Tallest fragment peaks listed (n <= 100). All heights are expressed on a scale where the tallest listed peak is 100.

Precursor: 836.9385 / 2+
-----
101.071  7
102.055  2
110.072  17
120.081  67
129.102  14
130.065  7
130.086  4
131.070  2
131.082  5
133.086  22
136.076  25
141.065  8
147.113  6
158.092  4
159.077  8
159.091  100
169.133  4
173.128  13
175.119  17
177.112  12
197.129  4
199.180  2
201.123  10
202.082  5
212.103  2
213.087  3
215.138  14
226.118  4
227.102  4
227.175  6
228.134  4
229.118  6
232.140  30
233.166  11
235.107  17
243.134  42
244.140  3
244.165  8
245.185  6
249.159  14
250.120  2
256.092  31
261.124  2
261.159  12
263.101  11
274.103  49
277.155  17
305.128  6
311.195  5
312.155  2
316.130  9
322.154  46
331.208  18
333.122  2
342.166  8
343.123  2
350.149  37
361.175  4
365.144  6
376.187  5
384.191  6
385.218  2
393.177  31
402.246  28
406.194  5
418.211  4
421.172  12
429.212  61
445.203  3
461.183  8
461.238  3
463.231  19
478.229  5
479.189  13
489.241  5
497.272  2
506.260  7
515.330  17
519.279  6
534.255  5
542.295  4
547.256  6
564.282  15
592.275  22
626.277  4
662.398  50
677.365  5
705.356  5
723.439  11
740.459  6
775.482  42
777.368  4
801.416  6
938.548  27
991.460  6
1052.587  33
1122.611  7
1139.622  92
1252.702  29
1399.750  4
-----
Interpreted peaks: y1+ +R (175.119); y2+ +G (232.140); y3+ +V (331.208); y4+ +A (402.246); y5+ +L (515.330); y6+ +F (662.398); y7+ +I (775.482); y8+ +Y (938.548); y9+ +N (1052.587); y10+ +S (1139.622); y11+ +L (1252.702); y14++ +SDF (801.416); b2+ +AS (159.077); b3+ +D (274.103); b4+ +F (421.172); b5+ +L (534.255); y1-NH3+ (158.092); y4-NH3+ (385.218); b2-H2O+ (141.065); b3-H2O+ (256.092); a2+ (131.082); a4+ (393.177); a5+ (506.260); int. LS-CO (173.128); int. LS (201.123); int. SN (202.082); int. AVG (228.134); int. FL-CO (233.166); int. DF-CO (235.107); int. YI-CO (249.159); int. FL (261.159); int. DF (263.101); int. YI (277.155); int. SNY (365.144); int. DFL (376.187); int. LSNY (478.229); immonium F (120.081); immonium Y (136.076)
First choice: ASDFLSNYIFLAVGR - 99%
Modifications: none | Theoretical neutral mass: 1671.8621 Da | Matched intensity: 54% | Backbone bonds with an ion: 14 of 14 | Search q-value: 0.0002 | Precursor neutral mass: 1671.862 Da | Order not shown by the fragments: none

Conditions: The sample analysed here came from Drosophila melanogaster. The digesting enzyme was trypsin. These are HCD spectra acquired on Q Exactive.